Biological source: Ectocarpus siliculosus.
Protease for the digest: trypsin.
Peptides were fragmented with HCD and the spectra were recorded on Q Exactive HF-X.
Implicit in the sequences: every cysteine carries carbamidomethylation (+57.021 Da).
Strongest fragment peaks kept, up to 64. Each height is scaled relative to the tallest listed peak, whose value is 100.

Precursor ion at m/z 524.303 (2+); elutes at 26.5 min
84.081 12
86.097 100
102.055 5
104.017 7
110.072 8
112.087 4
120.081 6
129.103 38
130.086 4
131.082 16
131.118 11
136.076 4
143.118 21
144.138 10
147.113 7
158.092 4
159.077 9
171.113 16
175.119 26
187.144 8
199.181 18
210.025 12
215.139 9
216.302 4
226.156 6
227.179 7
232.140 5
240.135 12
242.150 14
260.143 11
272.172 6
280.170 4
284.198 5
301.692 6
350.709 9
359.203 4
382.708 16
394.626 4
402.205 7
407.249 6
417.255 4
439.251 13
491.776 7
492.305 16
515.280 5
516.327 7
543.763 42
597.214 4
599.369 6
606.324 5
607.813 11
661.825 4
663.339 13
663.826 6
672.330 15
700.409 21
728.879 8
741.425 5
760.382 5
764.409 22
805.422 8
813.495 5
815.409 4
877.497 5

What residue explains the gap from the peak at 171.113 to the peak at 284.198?
gap=113.085; residue=leucine or isoleucine (L/I); residue mass=113.084

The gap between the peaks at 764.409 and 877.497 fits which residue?
Between the peaks lies a gap of 113.088, matching leucine or isoleucine (L/I), for which the residue mass is 113.084.

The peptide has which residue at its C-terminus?
That is arginine (R).

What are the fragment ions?
  175.119 y1
  417.255 y3
  516.327 y4
  764.409 y6
  382.708 y6^2
  877.497 y7
  439.251 y7^2
  171.113 b2
  284.198 b3
  158.092 y1-17
  700.409 y6-64
  350.709 y6-64^2
  813.495 y7-64
  407.249 y7-64^2
  143.118 a2
  492.305 p-64^2
  84.081 Imm-K-17
  86.097 Imm-L/I
  112.087 Imm-R-17

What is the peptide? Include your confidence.
GLITM[Oxidation]VNKR
Confidence in the match: 0.98

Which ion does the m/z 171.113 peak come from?
What appears at m/z 171.113 is b2, namely the first 2 residues (GL), charge 1+.

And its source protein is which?
30S ribosomal protein S15 (Esi_0052_0010, D8LP06), residues 148 to 156.